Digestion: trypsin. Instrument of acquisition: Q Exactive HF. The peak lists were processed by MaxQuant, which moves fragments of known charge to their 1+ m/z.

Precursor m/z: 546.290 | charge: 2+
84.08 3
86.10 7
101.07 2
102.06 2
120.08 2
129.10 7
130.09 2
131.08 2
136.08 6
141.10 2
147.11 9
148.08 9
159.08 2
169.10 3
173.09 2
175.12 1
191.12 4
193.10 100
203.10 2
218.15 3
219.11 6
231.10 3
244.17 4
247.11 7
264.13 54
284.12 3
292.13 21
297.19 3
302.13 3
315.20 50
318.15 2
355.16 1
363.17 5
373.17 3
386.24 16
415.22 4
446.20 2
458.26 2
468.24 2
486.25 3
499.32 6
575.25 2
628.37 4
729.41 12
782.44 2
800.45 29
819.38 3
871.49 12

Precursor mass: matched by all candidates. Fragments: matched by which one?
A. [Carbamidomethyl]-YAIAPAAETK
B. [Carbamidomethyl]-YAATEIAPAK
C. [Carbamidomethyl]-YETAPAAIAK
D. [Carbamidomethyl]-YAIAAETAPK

B, peptide [Carbamidomethyl]-YAATEIAPAK. The number of matched b and y ions is 4 for A, 11 for B, 3 for C and 6 for D.

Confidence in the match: 0.85
Identified fragments:
m/z 193.10: a1
m/z 264.13: a2
m/z 315.20: y3
m/z 800.45: y8
m/z 292.13: b2
m/z 386.24: y4
m/z 871.49: y9
m/z 729.41: y7
m/z 147.11: y1
m/z 129.10: y1-H2O
m/z 86.10: immonium L/I
m/z 136.08: immonium Y
m/z 499.32: y5
m/z 363.17: b3
m/z 415.22: int(ATEI)
m/z 628.37: y6
m/z 169.10: int(AP)
m/z 218.15: y2
m/z 297.19: y3-H2O
m/z 231.10: int(TE)
m/z 302.13: int(ATE)
m/z 84.08: immonium K-NH3
m/z 284.12: int(ATE-H2O)
m/z 373.17: int(AATE)
m/z 130.09: y1-NH3
m/z 575.25: b5-H2O
m/z 173.09: int(AT)
m/z 782.44: y8-H2O
m/z 141.10: int(AP-CO)
m/z 446.20: b4-H2O
m/z 203.10: int(TE-CO)
m/z 102.06: immonium E